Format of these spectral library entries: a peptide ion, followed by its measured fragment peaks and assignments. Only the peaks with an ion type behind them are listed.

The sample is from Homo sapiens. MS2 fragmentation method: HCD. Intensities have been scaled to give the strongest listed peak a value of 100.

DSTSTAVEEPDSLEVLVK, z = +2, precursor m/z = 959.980
129.103 4 y1-H2O
130.087 3 y1-NH3
147.114 8 y1
171.113 4 int AV
246.182 6 y2
286.103 21 b3-H2O
304.112 5 b3
359.267 10 y3
373.137 11 b4-H2O
458.334 8 y4
474.177 9 b5-H2O
542.248 7 int PDSLE
545.220 32 b6-H2O
563.235 23 b6
587.378 6 y5
644.285 9 b7-H2O
662.301 6 b7
999.576 94 y9
1128.619 38 y10
1239.655 8 y11-H2O
1240.642 9 y11-NH3
1257.658 100 y11
1356.721 63 y12
1427.759 27 y13
1528.822 17 y14
Match probability: 0.99